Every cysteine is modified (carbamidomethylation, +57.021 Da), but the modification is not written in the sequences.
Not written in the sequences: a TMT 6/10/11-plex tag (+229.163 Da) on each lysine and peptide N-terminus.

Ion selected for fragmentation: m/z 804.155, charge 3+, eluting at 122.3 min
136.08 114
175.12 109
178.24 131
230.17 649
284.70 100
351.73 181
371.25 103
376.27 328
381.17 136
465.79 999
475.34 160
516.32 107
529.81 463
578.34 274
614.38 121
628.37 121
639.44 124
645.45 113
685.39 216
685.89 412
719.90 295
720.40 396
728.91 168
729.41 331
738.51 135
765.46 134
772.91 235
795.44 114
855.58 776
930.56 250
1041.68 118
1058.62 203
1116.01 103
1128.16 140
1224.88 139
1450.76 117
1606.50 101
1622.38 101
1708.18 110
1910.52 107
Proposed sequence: KDLDQPVDSVPLKAVV - 99%
Elemental formula: C101[13C]12H191N22[15N]3O31
Calculated mass: 2409.4451 Da
Share of listed intensity explained: 59%
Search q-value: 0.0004
Taxon: Felis catus
Residues whose order the peaks leave open: K1-D2, L3-D4, V7-D8, P11-L12, K13-V16
Explained peaks:
136.08 114 unassigned
175.12 109 unassigned
178.24 131 unassigned
230.17 649 tag ion
284.70 100 unassigned
351.73 181 b2++
371.25 103 unassigned
376.27 328 unassigned
381.17 136 unassigned
465.79 999 b4++
475.34 160 unassigned
516.32 107 unassigned
529.81 463 b5++
578.34 274 b6++
614.38 121 unassigned
628.37 121 unassigned
639.44 124 int PLKA
645.45 113 y4
685.39 216 b8++
685.89 412 unassigned
719.90 295 b9-H2O++
720.40 396 b9-H2O++ iso1
728.91 168 b9++
729.41 331 unassigned
738.51 135 int PLKAV
765.46 134 unassigned
772.91 235 unassigned
795.44 114 unassigned
855.58 776 y6
930.56 250 b4
1041.68 118 y8
1058.62 203 b5
1116.01 103 unassigned
1128.16 140 unassigned
1224.88 139 unassigned
1450.76 117 unassigned
1606.50 101 unassigned
1622.38 101 unassigned
1708.18 110 unassigned
1910.52 107 unassigned

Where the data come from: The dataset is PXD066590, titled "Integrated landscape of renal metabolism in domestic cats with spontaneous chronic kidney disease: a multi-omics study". Source species: Felis catus. Sample conditions: material: kidney cortex. Enzyme used for proteolysis: trypsin. Instrument = Orbitrap Fusion Lumos.